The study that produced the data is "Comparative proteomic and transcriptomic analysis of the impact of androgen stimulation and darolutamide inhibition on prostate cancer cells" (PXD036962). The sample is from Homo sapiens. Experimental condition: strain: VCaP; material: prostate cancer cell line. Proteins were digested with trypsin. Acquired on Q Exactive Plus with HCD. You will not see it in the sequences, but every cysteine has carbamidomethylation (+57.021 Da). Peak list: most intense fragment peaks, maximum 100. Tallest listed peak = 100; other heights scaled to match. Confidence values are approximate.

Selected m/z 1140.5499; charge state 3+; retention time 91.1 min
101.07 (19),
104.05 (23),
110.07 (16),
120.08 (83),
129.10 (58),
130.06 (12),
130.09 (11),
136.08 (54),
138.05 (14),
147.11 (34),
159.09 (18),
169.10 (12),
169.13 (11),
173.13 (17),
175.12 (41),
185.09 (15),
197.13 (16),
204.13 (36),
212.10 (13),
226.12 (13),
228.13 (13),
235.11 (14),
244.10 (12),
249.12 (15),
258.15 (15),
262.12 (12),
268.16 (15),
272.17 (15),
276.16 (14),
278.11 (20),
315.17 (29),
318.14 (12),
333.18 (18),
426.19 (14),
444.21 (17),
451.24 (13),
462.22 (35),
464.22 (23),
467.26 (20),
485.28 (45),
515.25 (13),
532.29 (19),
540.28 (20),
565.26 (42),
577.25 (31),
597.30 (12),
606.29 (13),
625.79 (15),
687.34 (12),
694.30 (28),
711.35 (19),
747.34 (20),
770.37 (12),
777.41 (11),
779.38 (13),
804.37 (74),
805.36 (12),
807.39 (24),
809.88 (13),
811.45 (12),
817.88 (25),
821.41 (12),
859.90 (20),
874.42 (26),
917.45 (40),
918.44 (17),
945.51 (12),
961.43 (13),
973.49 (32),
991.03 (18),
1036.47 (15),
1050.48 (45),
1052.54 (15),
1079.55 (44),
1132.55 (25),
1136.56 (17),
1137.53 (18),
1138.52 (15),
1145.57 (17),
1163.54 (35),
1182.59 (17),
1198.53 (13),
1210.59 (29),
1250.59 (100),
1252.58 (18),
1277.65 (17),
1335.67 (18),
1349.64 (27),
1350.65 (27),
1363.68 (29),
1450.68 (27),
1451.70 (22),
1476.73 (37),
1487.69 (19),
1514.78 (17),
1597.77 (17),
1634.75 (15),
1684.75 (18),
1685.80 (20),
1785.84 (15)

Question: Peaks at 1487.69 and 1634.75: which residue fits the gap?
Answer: A gap of 147.06 fits phenylalanine (F), residue mass 147.07.

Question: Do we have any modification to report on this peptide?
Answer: No, none to report.

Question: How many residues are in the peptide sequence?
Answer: Its length is 30 residues.

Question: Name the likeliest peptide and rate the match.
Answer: INTRPPNSAQMYNFTSFTVSLNELETGMEK 0.99

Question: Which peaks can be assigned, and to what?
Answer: 1250.59 (y11), 120.08 (immonium F), 129.10 (y1-18), 136.08 (immonium Y), 485.28 (b4), 1050.48 (y9), 1079.55 (b10), 565.26 (y5), 1163.54 (y10), 147.11 (y1), 1363.68 (b24^2), 315.17 (internal-SLN), 1210.59 (b11), 694.30 (y6), 1350.65 (y12 isotope), 1349.64 (y12), 1450.68 (y13), 817.88 (b14^2), 807.39 (y7), 104.05 (immonium M), 464.22 (y4), 859.90 (b15-17^2), 278.11 (internal-YN), 540.28 (b10^2), 101.07 (immonium Q), 1487.69 (b13), 918.44 (y8-18), 1145.57 (y10-18), 1597.77 (y14), 444.21 (internal-SLNE), 249.12 (internal-FT), 1634.75 (b14), 1785.84 (y16), 625.79 (y11^2), 258.15 (y2-18), 276.16 (y2), 228.13 (b2), 212.10 (internal-PN), 130.06 (y2-17^2), 262.12 (internal-NF), 687.34 (b12^2), 597.30 (b11-17^2), 130.09 (y1-17)

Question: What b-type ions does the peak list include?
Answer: b2, b4, b10, b11, b12, b13, b14 and b24.

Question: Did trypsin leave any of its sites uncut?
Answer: No, none.